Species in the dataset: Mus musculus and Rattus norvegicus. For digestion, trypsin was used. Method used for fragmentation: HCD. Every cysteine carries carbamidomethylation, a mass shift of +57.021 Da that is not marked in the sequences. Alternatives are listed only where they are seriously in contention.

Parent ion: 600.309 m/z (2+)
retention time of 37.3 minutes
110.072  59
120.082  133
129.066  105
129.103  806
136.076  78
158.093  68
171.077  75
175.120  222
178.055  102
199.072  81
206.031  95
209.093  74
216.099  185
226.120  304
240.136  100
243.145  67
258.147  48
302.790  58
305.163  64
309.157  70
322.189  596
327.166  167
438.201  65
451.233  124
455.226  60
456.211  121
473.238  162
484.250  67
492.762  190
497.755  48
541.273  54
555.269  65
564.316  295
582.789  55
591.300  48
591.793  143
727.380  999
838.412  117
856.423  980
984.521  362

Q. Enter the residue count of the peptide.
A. 9 amino acid residues.

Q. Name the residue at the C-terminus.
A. R, arginine.

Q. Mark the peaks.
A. 120.08 immonium F, 136.08 immonium Y, 158.09 y1-NH3, 175.12 y1, 199.07 b2-NH3, 216.10 b2, 240.14 internal-KE-H2O, 243.15 internal-NK, 258.15 internal-KE, 305.16 y2-NH3, 322.19 y2, 327.17 b3-NH3, 451.23 y3, 455.23 b4-H2O, 456.21 b4-NH3, 473.24 b4, 484.25 y7-NH3^2, 492.76 y7^2, 541.27 y8-NH3^2, 564.32 y4, 591.30 parent-H2O^2, 591.79 parent-NH3^2, 727.38 y5, 838.41 y6-H2O, 856.42 y6, 984.52 y7

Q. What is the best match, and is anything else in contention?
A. {"TNKEYLEFR": "99%"}